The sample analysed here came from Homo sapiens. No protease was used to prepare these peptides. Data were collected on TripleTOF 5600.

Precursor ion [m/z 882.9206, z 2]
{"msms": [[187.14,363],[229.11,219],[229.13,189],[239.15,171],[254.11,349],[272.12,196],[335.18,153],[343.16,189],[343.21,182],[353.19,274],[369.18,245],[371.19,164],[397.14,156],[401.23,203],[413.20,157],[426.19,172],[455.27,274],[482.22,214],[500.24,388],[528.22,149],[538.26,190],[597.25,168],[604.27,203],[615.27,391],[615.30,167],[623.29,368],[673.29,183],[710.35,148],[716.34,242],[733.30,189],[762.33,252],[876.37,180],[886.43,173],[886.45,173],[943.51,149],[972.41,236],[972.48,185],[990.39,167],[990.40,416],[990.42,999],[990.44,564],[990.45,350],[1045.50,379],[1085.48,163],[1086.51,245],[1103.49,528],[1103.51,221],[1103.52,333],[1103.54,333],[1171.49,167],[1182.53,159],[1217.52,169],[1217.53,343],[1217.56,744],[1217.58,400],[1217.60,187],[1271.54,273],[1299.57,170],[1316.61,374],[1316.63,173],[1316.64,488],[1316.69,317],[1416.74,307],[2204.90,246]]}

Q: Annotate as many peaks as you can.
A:
mz,ion
272.12,b3 +SPS
371.19,b4 +V
500.24,b5 +E
615.27,b6 +D
762.33,b7 +F
876.37,b9 +GG
990.42,b10 +N
1103.51,b11 +I
1217.53,b12 +N
1316.61,b13 +V
254.11,b3-H2O
353.19,b4-H2O
482.22,b5-H2O
597.25,b6-H2O
972.41,b10-H2O
1085.48,b11-H2O
1299.57,b13-NH3
413.20,int. PSVE

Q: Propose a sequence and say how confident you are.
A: SPSVEDFGGNINVETIS
Confidence in the match: 0.99

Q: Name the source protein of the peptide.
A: Dolichyl-diphosphooligosaccharide--protein glycosyltransferase 48 kDa subunit (DDOST, P39656), residues 101 to 117.

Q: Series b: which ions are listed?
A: b3, b4, b5, b6, b7, b9, b10, b11, b12 and b13.

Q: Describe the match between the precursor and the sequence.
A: Theoretical m/z 882.9180; mass error +3.0 ppm.